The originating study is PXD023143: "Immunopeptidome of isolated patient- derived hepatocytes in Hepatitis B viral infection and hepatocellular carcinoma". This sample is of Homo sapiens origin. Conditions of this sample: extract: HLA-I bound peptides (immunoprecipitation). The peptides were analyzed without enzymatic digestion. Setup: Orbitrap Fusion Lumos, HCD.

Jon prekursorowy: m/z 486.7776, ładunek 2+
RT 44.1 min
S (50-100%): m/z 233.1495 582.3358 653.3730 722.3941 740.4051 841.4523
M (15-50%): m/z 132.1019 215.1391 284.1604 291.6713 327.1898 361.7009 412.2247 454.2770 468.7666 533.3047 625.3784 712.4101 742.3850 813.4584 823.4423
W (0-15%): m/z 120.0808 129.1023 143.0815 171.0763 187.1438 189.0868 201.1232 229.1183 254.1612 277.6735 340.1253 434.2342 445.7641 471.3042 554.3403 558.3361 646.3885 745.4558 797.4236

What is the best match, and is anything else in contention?
RPSLQASTL (99%)

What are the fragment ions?
b6 653.3730; b7 740.4051; b5 582.3358; b8 841.4523; y2 233.1495; b7-H2O 722.3941; y1 132.1019; a6 625.3784; a8 813.4584; b4 454.2770; b5^2 291.6713; a7 712.4101; b8-H2O 823.4423; b8-H2O^2 412.2247; b7-H2O^2 361.7009; b6^2 327.1898; y2-H2O 215.1391; int. ST-H2O 171.0763; int. ST 189.0868; b2 254.1612; int. SL 201.1232; a5 554.3403